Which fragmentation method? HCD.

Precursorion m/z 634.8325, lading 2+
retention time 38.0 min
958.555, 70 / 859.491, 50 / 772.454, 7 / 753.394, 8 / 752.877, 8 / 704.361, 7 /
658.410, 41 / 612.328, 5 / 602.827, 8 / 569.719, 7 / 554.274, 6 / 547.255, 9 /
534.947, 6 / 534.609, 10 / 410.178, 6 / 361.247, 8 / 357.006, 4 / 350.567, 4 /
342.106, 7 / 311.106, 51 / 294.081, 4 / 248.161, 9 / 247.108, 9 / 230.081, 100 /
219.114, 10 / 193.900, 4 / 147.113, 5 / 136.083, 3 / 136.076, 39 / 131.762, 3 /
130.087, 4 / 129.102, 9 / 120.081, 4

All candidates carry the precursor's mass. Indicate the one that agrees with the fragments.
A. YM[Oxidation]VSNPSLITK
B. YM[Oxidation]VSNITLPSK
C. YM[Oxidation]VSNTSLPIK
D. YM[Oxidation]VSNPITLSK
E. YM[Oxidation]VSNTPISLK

Final answer: A, YM[Oxidation]VSNPSLITK. Matching the b and y ions to the spectrum gives 9 for A, 7 for B, 7 for C, 7 for D and 7 for E.

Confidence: very high, 99%
Fragment assignments: 147.113: y_1 +K, 248.161: y_2 +T, 361.247: y_3 +I, 658.410: y_6 +PSL, 772.454: y_7 +N, 859.491: y_8 +S, 958.555: y_9 +V, 311.106: b_2 +YM[Oxidation], 410.178: b_3 +V, 129.102: y_1-18, 130.087: y_1-17, 247.108: b_2-64, 602.827: precursor-64(2+), 136.076: imm. Y